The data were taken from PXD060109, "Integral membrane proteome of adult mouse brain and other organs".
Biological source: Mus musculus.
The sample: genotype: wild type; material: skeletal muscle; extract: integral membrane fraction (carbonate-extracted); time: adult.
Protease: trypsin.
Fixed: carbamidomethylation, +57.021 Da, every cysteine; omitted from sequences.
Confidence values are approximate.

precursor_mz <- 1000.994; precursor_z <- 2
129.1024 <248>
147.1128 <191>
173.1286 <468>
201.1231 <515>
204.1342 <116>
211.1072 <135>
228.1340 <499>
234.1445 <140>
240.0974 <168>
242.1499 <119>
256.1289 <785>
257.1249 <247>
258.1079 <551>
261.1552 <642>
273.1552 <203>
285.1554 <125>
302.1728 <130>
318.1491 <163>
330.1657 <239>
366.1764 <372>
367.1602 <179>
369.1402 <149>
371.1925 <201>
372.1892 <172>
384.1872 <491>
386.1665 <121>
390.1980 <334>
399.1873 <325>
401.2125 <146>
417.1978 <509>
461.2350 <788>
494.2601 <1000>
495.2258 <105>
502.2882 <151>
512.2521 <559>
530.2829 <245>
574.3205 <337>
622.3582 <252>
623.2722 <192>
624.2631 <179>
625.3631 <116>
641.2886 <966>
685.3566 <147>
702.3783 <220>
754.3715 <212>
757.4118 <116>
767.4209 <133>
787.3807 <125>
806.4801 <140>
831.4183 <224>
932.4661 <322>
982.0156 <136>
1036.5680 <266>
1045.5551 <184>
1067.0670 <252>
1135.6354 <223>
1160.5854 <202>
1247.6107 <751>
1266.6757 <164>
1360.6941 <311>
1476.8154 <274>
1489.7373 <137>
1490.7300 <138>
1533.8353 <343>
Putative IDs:
* (fo)-NLQQEISDLTEQIAEGGK, 45%
Observed mass: 1999.973 Da
Fragment matches: y1-H2O+ (129.1024); y1+ (147.1128); int. IS-CO (173.1286); int. IS (201.1231); y2+ (204.1342); a2+ (228.1340); int. QE-H2O (240.0974); int. LQ (242.1499); b2+ (256.1289); int. QQ (257.1249); int. QE (258.1079); y3+ (261.1552); int. EIS (330.1657); b3-H2O+ (366.1764); b3-NH3+ (367.1602); int. QEI (371.1925); y4-H2O+ (372.1892); b3+ (384.1872); int. QQE (386.1665); y4+ (390.1980); int. SDLT (417.1978); y5+ (461.2350); y6+ (574.3205); b5-H2O+ (623.2722); b5-NH3+ (624.2631); b5+ (641.2886); y7-NH3+ (685.3566); y7+ (702.3783); b6+ (754.3715); y8+ (831.4183); y9+ (932.4661); y10+ (1045.5551); y11+ (1160.5854); y12+ (1247.6107); y13+ (1360.6941); y14+ (1489.7373); y14+ isotope (1490.7300)